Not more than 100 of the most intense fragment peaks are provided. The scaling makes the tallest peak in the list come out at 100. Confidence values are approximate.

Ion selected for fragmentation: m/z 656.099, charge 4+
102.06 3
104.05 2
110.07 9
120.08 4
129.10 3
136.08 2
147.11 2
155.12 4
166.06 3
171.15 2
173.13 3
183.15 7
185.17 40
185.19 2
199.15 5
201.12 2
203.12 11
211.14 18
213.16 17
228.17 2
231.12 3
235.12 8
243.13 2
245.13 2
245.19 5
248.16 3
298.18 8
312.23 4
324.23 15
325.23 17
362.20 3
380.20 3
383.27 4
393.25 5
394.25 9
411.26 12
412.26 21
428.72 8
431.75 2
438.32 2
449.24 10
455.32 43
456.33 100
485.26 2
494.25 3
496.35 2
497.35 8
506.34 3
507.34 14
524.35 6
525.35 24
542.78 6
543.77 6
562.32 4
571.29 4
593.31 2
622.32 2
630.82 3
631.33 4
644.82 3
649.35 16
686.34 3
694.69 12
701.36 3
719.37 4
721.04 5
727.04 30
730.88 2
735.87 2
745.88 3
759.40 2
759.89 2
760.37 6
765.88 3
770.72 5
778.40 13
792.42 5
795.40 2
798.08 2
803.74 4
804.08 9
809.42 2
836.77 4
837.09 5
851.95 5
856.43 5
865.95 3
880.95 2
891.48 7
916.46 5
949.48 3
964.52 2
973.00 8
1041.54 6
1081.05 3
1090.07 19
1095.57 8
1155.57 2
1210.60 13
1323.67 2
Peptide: IVVMPHLEIEHIDGFLESLSNTK
Estimated confidence: high, 99%
Modifications: none
Theoretical neutral mass: 2620.3571 Da
Bonds covered: 22 of 22
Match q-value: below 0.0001
Protein: Probable L-tyrosine/L-aspartate decarboxylase (mfnA, Q6M0Y7)
Residues: 360-382
Matched peaks: 102.06: imm. E; 104.05: imm. M; 110.07: imm. H; 120.08: imm. F; 129.10: y1-H2O; 147.11: y1; 185.17: a2; 213.16: b2; 248.16: y2; 312.23: b3; 362.20: y3; 380.20: HLE internal; 449.24: y4; 485.26: LEIE internal; 562.32: y5; 649.35: y6; 694.69: y18(3+); 719.37: PHLEIE internal; 727.04: y19(3+); 730.88: y13(2+); 770.72: y20(3+); 778.40: y7; 792.42: b14(2+); 795.40: y14(2+); 803.74: y21(3+); 804.08: y21(3+) M+1; 836.77: y22(3+); 851.95: y15(2+); 865.95: b15(2+); 891.48: y8; 916.46: y16(2+); 973.00: y17(2+); 1041.54: y18(2+); 1081.05: y19-H2O(2+); 1090.07: y19(2+); 1095.57: y10; 1155.57: y20(2+); 1210.60: y11; 1323.67: y12

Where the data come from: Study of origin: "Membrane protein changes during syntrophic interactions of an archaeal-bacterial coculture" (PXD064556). Organisms in this study: Nitratidesulfovibrio vulgaris str. Hildenborough and Methanococcus maripaludis S2. Experimental condition: treatment: monoculture; material: whole cells; medium: CCMA medium, anaerobic, 37 °C; time: stationary phase. Proteolysis: trypsin. The instrument in this experiment was Orbitrap Exploris 480; ions were fragmented by HCD.